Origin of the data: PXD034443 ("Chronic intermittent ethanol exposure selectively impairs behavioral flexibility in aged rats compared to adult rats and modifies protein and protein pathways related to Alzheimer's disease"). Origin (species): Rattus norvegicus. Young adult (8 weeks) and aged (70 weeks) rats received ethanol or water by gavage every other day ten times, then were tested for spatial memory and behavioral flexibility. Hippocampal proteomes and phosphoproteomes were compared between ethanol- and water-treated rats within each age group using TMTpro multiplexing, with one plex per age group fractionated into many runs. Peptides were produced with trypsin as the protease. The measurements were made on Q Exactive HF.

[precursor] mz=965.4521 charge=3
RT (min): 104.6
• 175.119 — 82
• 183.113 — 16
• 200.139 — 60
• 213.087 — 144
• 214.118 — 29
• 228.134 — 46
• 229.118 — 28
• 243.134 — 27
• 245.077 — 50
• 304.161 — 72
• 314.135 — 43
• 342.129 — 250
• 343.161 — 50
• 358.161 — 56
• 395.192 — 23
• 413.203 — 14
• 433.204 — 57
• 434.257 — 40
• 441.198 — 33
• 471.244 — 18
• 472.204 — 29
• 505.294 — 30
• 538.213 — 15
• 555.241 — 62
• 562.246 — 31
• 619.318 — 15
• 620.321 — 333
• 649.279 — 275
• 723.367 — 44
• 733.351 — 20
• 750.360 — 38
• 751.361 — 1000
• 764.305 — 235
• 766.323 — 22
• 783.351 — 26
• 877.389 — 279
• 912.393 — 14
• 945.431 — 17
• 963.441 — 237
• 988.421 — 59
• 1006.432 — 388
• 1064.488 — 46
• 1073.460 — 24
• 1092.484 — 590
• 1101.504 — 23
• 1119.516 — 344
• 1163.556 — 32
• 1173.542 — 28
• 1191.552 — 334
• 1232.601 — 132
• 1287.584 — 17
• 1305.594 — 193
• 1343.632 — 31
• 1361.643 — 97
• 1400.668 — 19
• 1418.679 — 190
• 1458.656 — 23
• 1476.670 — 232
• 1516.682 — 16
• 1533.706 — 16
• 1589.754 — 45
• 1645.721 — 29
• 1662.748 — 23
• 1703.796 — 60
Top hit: (+304.21)-EADMPDEVNIDELLELDSEEER
Confidence: confident
Theoretical neutral mass: 2893.3347 Da
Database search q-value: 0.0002
Protein match: Protein phosphatase 1 regulatory subunit 14A (Ppp1r14a, Q99MC0)
Protein positions: 68-89
Labelled peaks:
mz,ion
751.361,b4
1092.484,b7
1006.432,y8
1119.516,y9
1191.552,b8
620.321,b3
877.389,y7
649.279,y5
342.129,int. PDE
963.441,b6
764.305,y6
1476.670,y12
1305.594,b9
1418.679,b10
213.087,int. PD
1232.601,y10
1361.643,y11
175.119,y1
304.161,y2
555.241,int. PDEVN
200.139,int. NI-CO
1703.796,y14
988.421,y8-H2O
433.204,y3
358.161,int. IDE
245.077,int. DE
343.161,int. EVN
1064.488,a7
228.134,int. NI
1589.754,y13
723.367,a4
434.257,b1
441.198,int. PDEV
1163.556,a8
562.246,y4
1343.632,y11-H2O
505.294,b2
214.118,int. VN
472.204,int. NIDE
1645.721,b12-NH3
1173.542,b8-H2O
229.118,int. EV
243.134,int. EL
1458.656,y12-H2O
1662.748,b12
1101.504,y9-H2O
733.351,b4-H2O
1400.668,b10-H2O
471.244,int. IDEL
945.431,b6-H2O
1287.584,b9-H2O
1533.706,b11
1516.682,b11-NH3